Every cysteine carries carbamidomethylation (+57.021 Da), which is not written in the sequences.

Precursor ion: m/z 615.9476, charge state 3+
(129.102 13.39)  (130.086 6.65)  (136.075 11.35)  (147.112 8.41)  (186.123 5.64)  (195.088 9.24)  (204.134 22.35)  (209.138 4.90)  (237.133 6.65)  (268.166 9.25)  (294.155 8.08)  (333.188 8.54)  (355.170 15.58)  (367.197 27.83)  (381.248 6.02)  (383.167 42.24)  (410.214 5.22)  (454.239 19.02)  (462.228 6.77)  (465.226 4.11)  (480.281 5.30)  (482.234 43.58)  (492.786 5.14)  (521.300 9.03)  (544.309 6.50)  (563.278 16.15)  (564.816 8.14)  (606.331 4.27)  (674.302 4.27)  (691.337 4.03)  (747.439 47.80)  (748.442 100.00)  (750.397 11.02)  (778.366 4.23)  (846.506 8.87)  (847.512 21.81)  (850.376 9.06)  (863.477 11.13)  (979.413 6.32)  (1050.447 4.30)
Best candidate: EMLEHEVEASQTEGTR
Estimated confidence: 0.90
Modifications: none
Elemental formula: C74H120N22O31S
Calculated mass: 1844.8211 Da
Precursor mass error: -0.0 ppm
Explained intensity: 10%
Backbone bonds with an ion: 5 of 15
From protein: 6-phospho-beta-glucosidase (BATR1942_17235, A0ABM5M2X5)
Protein's organism: Bacillus atrophaeus
Neutral mass: 1844.821 Da
Residues the ladder does not order: E1-A9, G14-R16
Peaks accounted for:
y3	333.188
y4	462.228
y5	563.278
y6	691.337
y7	778.366
b7-H2O	850.376
b8-H2O	979.413
b9-H2O	1050.447
Further peaks fit a co-eluting peptide: TSGHVPGIIYGK/2 at m/z 614.84, with y1 147.112, y2 204.134, y3 367.197, b4 383.167, y4 480.281, b5 482.234, y7 747.439, y8 846.506

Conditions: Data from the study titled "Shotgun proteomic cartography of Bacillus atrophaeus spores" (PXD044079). Material from Bacillus atrophaeus ATCC 9372 was analysed. Sample conditions: strain: ATCC 9372; material: spores; extract: SDS-PAGE single band, trypsin digest. Protease used: trypsin. The instrument was Q Exactive HF.